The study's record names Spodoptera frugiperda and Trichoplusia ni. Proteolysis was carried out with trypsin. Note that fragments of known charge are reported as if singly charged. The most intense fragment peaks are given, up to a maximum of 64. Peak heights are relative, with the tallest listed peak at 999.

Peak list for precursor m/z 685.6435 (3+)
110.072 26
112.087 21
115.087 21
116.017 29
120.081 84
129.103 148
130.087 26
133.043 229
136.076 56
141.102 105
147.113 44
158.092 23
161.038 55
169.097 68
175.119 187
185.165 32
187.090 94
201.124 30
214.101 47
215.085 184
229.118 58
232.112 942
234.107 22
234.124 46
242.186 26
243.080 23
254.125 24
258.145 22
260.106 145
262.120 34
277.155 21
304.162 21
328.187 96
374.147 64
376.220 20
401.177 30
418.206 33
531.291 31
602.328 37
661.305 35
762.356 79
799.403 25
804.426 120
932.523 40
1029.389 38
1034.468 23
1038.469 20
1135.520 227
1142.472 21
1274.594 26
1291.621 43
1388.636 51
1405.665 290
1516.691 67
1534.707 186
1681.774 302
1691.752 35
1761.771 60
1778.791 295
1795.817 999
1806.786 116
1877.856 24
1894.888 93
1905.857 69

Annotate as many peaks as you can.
[(175.119, "y1 +R"), (304.162, "y2 +E"), (418.206, "y3 +N"), (531.291, "y4 +L"), (602.328, "y5 +A"), (762.356, "y6 +C[Carbamidomethyl]"), (1038.469, "y8 +FE"), (1135.520, "y9 +P"), (1291.621, "y10 +R"), (1405.665, "y11 +N"), (1534.707, "y12 +E"), (1681.774, "y13 +F"), (1795.817, "y14 +N"), (1894.888, "y15 +V"), (260.106, "b2 +C[Carbamidomethyl]V"), (374.147, "b3 +N"), (158.092, "y1-NH3"), (401.177, "y3-NH3"), (1274.594, "y10-NH3"), (1388.636, "y11-NH3"), (1516.691, "y12-H2O"), (1778.791, "y14-NH3"), (1877.856, "y15-NH3"), (133.043, "a1"), (232.112, "a2"), (234.124, "int NF-CO"), (262.120, "int NF"), (112.087, "imm(R-NH3)"), (120.081, "imm(F)")]

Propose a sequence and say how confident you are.
1) C[Carbamidomethyl]VNFENRPFEC[Carbamidomethyl]ALNER (confidence 0.99)

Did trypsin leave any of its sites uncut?
There are none.

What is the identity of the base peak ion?
The signal at m/z 1795.817 corresponds to y14, namely the last 14 residues (NFENRPFECALNER), charge 1+.